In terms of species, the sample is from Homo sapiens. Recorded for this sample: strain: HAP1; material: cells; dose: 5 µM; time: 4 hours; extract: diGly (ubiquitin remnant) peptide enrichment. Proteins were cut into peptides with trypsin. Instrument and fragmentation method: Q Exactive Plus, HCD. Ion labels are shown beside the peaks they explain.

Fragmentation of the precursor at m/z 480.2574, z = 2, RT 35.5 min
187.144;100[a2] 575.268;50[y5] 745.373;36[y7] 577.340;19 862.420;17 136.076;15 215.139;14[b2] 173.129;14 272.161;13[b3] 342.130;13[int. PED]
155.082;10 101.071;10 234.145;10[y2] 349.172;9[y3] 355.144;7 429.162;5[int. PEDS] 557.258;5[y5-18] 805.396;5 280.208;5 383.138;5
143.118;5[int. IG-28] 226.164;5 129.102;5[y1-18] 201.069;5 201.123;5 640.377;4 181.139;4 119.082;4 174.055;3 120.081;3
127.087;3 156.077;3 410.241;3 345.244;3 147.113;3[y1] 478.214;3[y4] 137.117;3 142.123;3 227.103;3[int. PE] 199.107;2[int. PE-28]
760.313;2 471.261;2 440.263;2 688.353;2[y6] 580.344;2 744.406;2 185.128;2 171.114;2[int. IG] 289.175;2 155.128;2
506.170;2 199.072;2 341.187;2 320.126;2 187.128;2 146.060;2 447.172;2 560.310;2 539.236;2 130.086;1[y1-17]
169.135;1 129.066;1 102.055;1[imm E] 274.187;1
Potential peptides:
- TIGLPEDSK 0.99
Explained intensity: 59%; Protein match: Jerky protein homolog (JRK, O75564); Residues: 285-293; Species: Homo sapiens; Observed mass: 958.500 Da; Residues the ladder does not order: T1-I2